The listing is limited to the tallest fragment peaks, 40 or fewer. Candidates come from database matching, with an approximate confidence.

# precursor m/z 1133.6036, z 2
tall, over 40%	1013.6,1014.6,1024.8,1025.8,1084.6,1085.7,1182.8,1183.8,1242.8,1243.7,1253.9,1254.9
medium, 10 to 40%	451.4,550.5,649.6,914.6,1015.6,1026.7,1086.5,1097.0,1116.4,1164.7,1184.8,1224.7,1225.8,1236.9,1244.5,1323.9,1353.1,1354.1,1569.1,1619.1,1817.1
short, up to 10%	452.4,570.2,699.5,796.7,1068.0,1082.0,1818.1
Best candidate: GHVFEESQVAGTPMFVVK[TMTpro]
Probability correct: 0.99
Calculated mass: 2265.1788 Da
Bond coverage: 9 of 17
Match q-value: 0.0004
Taxon: Homo sapiens
Neutral mass: 2265.193 Da
Residues whose order the peaks leave open: G1-E6, S7-Q8, G11-T12, P13-M14
Fragment ions: y6 (1024.8), y6 13C (1025.8), b9 (1013.6), b10 (1084.6), b9 13C (1014.6), y8 (1182.8), b12 (1242.8), y9 (1253.9), y2 (550.5), b12-NH3 (1225.8), y10 (1353.1), y1 (451.4), b12-H2O (1224.7), y3 (649.6), b8 (914.6), y9-NH3 (1236.9), y4 (796.7), b6 (699.5)

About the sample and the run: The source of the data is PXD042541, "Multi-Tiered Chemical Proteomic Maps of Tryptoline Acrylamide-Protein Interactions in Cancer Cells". The sample was obtained from Homo sapiens. Sample details: strain: Ramos; material: cells. The sample was digested using trypsin. Fragmentation was done with CID. Low-resolution MS/MS; allow 0.5 m/z on fragment masses.